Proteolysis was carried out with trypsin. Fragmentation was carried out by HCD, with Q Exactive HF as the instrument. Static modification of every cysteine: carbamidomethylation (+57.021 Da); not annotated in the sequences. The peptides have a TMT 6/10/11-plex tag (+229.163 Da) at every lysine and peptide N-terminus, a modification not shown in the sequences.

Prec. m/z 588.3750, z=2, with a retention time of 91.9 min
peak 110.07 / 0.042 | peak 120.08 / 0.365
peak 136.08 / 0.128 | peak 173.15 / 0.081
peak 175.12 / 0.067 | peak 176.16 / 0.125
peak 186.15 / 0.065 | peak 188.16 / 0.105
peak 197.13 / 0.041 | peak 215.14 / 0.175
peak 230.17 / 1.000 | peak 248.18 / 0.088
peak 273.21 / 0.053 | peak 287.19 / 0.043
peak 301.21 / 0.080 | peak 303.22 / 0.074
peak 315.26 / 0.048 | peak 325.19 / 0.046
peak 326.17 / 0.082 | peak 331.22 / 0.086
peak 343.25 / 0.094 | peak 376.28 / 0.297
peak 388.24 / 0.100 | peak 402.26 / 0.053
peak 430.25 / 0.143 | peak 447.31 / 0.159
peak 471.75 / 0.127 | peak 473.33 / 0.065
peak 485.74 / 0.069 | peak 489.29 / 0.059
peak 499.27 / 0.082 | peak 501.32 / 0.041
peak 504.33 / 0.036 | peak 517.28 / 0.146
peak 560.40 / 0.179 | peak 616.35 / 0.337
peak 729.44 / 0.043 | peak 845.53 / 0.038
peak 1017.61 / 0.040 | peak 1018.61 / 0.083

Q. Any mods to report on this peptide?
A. No.

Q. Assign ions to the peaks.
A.
376.28  y1
447.31  y2
560.40  y3
845.53  y6
331.22  b1
388.24  b2
501.32  b3
616.35  b4
729.44  b5
303.22  a1
473.33  a3
230.17  tag ion

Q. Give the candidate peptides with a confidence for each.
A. TGLDIAK
Certainty: 99%

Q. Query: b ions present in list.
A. b1, b2, b3, b4 and b5.